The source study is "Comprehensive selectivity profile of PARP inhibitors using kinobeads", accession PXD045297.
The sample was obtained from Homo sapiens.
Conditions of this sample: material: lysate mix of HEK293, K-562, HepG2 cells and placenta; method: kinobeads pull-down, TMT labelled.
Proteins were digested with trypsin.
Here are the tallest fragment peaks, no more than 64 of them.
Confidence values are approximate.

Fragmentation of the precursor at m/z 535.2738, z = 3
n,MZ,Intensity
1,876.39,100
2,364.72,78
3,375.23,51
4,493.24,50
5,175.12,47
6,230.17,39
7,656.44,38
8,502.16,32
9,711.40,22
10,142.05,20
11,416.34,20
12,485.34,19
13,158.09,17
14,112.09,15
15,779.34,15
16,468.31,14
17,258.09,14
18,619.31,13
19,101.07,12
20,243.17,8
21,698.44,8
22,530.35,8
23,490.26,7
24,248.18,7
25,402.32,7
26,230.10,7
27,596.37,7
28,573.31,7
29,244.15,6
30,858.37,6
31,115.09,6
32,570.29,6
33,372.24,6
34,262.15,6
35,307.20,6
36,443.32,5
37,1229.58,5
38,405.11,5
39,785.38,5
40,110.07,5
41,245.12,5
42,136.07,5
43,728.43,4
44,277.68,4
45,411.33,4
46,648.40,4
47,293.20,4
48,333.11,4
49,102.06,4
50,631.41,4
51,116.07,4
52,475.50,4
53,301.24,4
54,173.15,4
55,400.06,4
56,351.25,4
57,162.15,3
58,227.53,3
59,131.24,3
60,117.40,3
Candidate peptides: {"(tmt)-VRQDPC(cam)EDISR": 0.99}
Modified residues: a TMT 6/10/11-plex tag on the N-terminus and carbamidomethylation on C6
Calculated monoisotopic mass: 1602.7987 Da
Precursor mass error: +0.5 ppm
Residues whose order the peaks leave open: V1-R2
Explained peaks: [(175.12, "y1+"), (262.15, "y2+"), (375.23, "y3+"), (490.26, "y4+"), (619.31, "y5+"), (779.34, "y6+"), (876.39, "y7+"), (485.34, "b2+"), (243.17, "b2++"), (307.20, "b3++"), (364.72, "b4++"), (1229.58, "b8+"), (158.09, "y1-NH3+"), (245.12, "y2-NH3+"), (858.37, "y7-H2O+"), (468.31, "b2-NH3+"), (596.37, "b3-NH3+"), (711.40, "b4-NH3+"), (301.24, "a1+"), (230.10, "internal PC(cam)-CO"), (258.09, "internal PC(cam)"), (405.11, "internal C(cam)ED"), (502.16, "internal DPC(cam)E"), (101.07, "imm Q"), (102.06, "imm E"), (112.09, "imm R-NH3"), (230.17, "tag ion")]